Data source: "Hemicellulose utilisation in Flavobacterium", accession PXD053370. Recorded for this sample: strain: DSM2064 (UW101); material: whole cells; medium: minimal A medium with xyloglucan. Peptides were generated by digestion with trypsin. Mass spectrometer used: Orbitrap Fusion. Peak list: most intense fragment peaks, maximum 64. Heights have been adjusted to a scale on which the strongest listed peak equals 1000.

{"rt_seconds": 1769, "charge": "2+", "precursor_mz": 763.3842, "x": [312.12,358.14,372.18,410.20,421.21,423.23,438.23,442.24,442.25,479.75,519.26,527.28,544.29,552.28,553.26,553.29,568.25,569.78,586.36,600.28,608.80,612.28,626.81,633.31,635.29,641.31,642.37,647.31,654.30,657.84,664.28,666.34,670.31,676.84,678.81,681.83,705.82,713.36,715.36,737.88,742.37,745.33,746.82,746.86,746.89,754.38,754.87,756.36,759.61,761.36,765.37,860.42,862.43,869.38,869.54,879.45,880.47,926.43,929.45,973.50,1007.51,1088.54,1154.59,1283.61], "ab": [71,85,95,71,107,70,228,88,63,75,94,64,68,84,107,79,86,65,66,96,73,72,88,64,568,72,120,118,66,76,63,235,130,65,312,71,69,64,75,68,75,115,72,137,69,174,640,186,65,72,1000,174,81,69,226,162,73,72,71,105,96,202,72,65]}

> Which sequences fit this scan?
KNEFQNVLDQYK, 0.99

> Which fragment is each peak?
438.23: y3 +QYK; 553.26: y4 +D; 666.34: y5 +L; 879.45: y7 +NV; 1007.51: y8 +Q; 1154.59: y9 +F; 1283.61: y10 +E; 372.18: b3 +KNE; 519.26: b4 +F; 647.31: b5 +Q; 761.36: b6 +N; 860.42: b7 +V; 973.50: b8 +L; 1088.54: b9 +D; 608.80: b10 2+ +Q; 421.21: y3-NH3; 862.43: y7-NH3; 633.31: y10-H2O 2+; 600.28: b10-NH3 2+; 681.83: b11-NH3 2+; 754.38: precursor-H2O 2+; 754.87: precursor-NH3 2+

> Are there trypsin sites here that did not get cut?
1; cleavage was missed after K1.

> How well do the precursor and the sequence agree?
The error is -2.2 ppm relative to the theoretical m/z of 763.3859.